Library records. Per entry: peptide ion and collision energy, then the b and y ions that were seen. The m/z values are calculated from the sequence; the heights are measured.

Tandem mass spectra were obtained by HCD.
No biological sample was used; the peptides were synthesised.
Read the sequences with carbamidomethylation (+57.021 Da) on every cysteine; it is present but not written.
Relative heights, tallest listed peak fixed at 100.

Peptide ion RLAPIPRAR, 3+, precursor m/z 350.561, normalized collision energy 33
[
175.119/17 (y1)
219.645/1 (b4^2)
246.156/6 (y2)
250.159/8 (y4^2)
270.192/5 (b2)
341.230/100 (b3)
355.227/15 (y6^2)
390.746/16 (y7^2)
402.257/1 (y3)
402.764/3 (b7^2)
438.282/4 (b4)
447.288/17 (y8^2)
499.310/13 (y4)
551.366/5 (b5)
612.394/2 (y5)
709.447/4 (y6)
780.484/1 (y7)
]

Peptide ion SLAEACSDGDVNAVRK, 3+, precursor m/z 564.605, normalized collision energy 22
[
201.123/17 (b2)
272.160/5 (b3)
401.203/2 (b4)
530.773/3 (y10^2)
610.788/10 (y11^2)
646.307/22 (y12^2)
710.828/23 (y13^2)
746.346/100 (y14^2)
]

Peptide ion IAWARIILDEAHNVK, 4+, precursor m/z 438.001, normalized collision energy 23
[
147.113/2 (y1)
185.128/13 (b2)
249.145/2 (y4^2)
284.664/4 (y5^2)
299.677/1 (b5^2)
349.185/4 (y6^2)
356.219/2 (b6^2)
360.224/2 (y3)
406.698/4 (y7^2)
460.265/7 (y12^3)
463.241/5 (y8^2)
497.283/6 (y4)
522.291/100 (y13^3)
545.970/99 (y14^3)
568.320/5 (y5)
598.346/3 (b5)
654.375/1 (y11^2)
689.894/11 (y12^2)
697.363/4 (y6)
711.430/5 (b6)
782.933/2 (y13^2)
812.390/9 (y7)
824.514/2 (b7)
925.474/3 (y8)
]

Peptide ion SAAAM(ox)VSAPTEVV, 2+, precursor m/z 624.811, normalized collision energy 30
[
118.086/35 (y1)
159.076/21 (b2)
217.155/83 (y2)
230.114/26 (b3)
301.151/18 (b4)
448.186/33 (b5)
544.298/46 (y5)
547.254/59 (b6)
634.286/35 (b7)
705.324/100 (b8)
903.424/19 (b10)
1032.467/57 (b11)
]

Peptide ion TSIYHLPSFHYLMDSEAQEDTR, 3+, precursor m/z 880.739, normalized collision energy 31
[
175.119/12 (y1)
189.087/14 (b2)
276.167/100 (y2)
302.171/10 (b3)
391.194/7 (y3)
465.234/3 (b4)
520.236/8 (y4)
592.298/60 (b10^2)
602.293/33 (b5)
648.295/10 (y5)
673.830/32 (b11^2)
715.377/47 (b6)
719.332/26 (y6)
730.372/8 (b12^2)
797.844/10 (y13^2)
812.430/3 (b7)
848.374/11 (y7)
853.406/5 (b14^2)
871.378/4 (y14^2)
899.462/3 (b8)
914.894/2 (y15^2)
935.406/49 (y8)
961.443/2 (b16^2)
963.420/34 (y16^2)
1019.962/12 (y17^2)
1046.531/28 (b9)
1050.433/43 (y9)
1088.492/6 (y18^2)
1170.024/7 (y19^2)
1181.474/62 (y10)
1294.558/56 (y11)
1457.621/34 (y12)
1594.680/3 (y13)
1925.833/5 (y16)
]

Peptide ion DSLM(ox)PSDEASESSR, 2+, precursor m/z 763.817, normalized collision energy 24
[
203.066/1 (b2)
316.150/31 (b3)
349.183/3 (y3)
463.186/49 (b4)
478.226/1 (y4)
532.728/6 (y10^2)
565.258/3 (y5)
606.246/25 (y11^2)
636.295/3 (y6)
662.788/5 (y12^2)
765.337/3 (y7)
880.364/3 (y8)
967.396/3 (y9)
1064.449/100 (y10)
1211.484/5 (y11)
]